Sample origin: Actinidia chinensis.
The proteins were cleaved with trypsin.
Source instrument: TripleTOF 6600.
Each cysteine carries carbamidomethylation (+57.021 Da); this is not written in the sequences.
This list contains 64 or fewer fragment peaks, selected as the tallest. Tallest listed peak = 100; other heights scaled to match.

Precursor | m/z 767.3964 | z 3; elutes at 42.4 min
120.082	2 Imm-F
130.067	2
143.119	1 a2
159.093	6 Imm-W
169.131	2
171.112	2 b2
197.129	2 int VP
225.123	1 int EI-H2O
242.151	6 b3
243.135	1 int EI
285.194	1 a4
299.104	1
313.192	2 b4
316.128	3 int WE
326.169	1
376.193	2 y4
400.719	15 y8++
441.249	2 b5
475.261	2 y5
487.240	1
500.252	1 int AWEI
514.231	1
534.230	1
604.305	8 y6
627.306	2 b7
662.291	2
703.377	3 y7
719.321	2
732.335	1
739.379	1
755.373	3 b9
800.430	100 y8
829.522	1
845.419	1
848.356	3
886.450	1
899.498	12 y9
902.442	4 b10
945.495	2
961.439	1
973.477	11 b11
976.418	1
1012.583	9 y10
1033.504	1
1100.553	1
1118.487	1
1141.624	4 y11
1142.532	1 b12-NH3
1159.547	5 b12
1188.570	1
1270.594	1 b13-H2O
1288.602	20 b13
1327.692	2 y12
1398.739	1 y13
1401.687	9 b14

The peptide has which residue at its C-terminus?
Arginine, written R.

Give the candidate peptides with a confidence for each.
GIAAQDAGAFAWEIVPVEVSGGR
Assignment confidence: firm

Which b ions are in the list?
b2, b3, b4, b5, b7, b9, b10, b11, b12, b13 and b14.

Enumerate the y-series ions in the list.
y4, y5, y6, y7, y8, y9, y10, y11, y12 and y13.

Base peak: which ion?
The annotation at m/z 800.430 is y8, which stands for the last 8 residues (PVEVSGGR), charge 1+.

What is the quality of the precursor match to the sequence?
By calculation the m/z is 767.3938, which means an error of +3.3 ppm.